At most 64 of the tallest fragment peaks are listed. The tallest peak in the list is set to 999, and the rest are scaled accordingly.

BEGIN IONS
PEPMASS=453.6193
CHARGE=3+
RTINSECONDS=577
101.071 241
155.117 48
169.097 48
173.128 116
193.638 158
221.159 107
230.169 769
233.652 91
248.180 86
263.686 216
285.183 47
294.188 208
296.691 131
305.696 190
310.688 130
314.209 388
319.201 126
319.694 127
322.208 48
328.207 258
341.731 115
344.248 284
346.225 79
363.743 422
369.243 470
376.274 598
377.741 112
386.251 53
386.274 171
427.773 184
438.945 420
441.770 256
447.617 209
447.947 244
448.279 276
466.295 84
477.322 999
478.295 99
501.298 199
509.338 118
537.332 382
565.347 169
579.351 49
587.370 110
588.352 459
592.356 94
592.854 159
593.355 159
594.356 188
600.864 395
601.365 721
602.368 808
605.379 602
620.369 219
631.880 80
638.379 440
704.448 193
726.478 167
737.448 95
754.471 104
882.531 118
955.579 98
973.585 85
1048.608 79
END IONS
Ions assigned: 101.071 (Imm-Q) | 169.097 (internal-PA) | 193.638 (b1++) | 230.169 (whole tag) | 233.652 (b2-NH3++) | 294.188 (y3-H2O++) | 319.201 (b4-H2O++) | 319.694 (b4-NH3++) | 328.207 (b4++) | 376.274 (y1+) | 377.741 (b5++) | 441.770 (b6++) | 447.617 (parent-H2O+++) | 447.947 (parent-NH3+++) | 448.279 (parent-NH3+++ isotope) | 466.295 (b2-NH3+) | 477.322 (y2+) | 478.295 (y7-H2O++) | 537.332 (b3-NH3+) | 587.370 (y3-H2O+) | 588.352 (y3-NH3+) | 605.379 (y3+) | 638.379 (b4-NH3+) | 704.448 (y4+) | 726.478 (a5+) | 737.448 (b5-NH3+) | 754.471 (b5+) | 882.531 (b6+) | 955.579 (y7-H2O+) | 973.585 (y7+)
Proposed peptide: [+229.1629]-RPATVQTK[+229.1629]
Probability correct: 99%
Modified residues: a TMT 6/10/11-plex tag on the N-terminus and a TMT 6/10/11-plex tag on K8
Formula: C54[13C]8H109N15[15N]2O16
Monoisotopic mass: 1357.8447 Da
Precursor mass error: -6.4 ppm
Bonds covered: 5 of 7
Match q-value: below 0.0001
Protein: snRNA-activating protein complex subunit 4 (Snapc4, Q8BP86)
Position in protein: 739-746
Order taken from the database: P2-T4

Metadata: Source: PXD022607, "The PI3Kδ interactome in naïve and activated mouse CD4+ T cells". Organism of origin: Mus musculus. Digest: trypsin. Spectra were acquired by HCD fragmentation; the instrument was Q Exactive Plus.